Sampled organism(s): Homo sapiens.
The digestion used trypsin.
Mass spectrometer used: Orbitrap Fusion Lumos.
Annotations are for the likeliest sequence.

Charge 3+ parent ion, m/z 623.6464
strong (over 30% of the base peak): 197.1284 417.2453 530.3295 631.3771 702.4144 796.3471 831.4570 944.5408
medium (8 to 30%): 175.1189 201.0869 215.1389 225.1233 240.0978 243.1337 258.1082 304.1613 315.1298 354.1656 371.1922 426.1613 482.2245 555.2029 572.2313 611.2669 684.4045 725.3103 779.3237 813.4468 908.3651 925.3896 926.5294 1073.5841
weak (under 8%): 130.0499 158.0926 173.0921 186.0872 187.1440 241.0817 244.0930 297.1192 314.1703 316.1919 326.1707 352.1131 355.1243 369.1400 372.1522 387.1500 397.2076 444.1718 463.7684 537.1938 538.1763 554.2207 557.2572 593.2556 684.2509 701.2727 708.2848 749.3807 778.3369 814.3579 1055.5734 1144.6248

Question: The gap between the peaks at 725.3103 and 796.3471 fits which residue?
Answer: The difference is 71.0368, which corresponds to alanine (A), residue mass 71.0371.

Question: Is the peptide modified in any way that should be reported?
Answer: Yes. To be listed: cyclisation to pyroglutamate on the N-terminus.

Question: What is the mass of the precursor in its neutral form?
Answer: Neutral mass: 1867.917 Da; formula: (m/z − 1.00728) × 3.

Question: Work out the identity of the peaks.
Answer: 175.1189 (y_1+) | 304.1613 (y_2+) | 417.2453 (y_3+) | 530.3295 (y_4+) | 631.3771 (y_5+) | 316.1919 (y_5++) | 702.4144 (y_6+) | 831.4570 (y_7+) | 944.5408 (y_8+) | 1073.5841 (y_9+) | 1144.6248 (y_10+) | 225.1233 (b_2+) | 354.1656 (b_3+) | 482.2245 (b_4+) | 611.2669 (b_5+) | 725.3103 (b_6+) | 796.3471 (b_7+) | 925.3896 (b_8+) | 158.0926 (y_1-NH3+) | 684.4045 (y_6-H2O+) | 813.4468 (y_7-H2O+) | 926.5294 (y_8-H2O+) | 463.7684 (y_8-H2O++) | 1055.5734 (y_9-H2O+) | 749.3807 (y_13-H2O++) | 593.2556 (b_5-H2O+) | 708.2848 (b_6-NH3+) | 778.3369 (b_7-H2O+) | 779.3237 (b_7-NH3+) | 908.3651 (b_8-NH3+) | 197.1284 (a_2+) | 326.1707 (a_3+) | 173.0921 (internal AT) | 186.0872 (internal NA) | 187.1440 (internal TL-CO) | 201.0869 (internal AE) | 215.1389 (internal TL) | 240.0978 (internal EQ-H2O) | 243.1337 (internal LE) | 244.0930 (internal EN) | 258.1082 (internal EQ) | 297.1192 (internal ENA-H2O) | 314.1703 (internal AEL) | 315.1298 (internal ENA) | 369.1400 (internal EQE-H2O) | 371.1922 (internal LEQ) | 372.1522 (internal QEN) | 387.1500 (internal EQE) | 444.1718 (internal ENAE)

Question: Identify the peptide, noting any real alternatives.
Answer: [Gln->pyro-Glu]-QLEQENAELEATLLER
How sure: secure

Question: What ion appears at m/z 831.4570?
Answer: m/z 831.4570 is identified as y_7+, representing the last 7 residues (EATLLER), charge 1+.

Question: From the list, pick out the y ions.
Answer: y1, y2, y3, y4, y5, y6, y7, y8, y9 and y10.

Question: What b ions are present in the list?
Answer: b2, b3, b4, b5, b6, b7 and b8.

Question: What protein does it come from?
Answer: Keratin, type I cuticular Ha8 (KRT38, O76015), residues 124 to 139.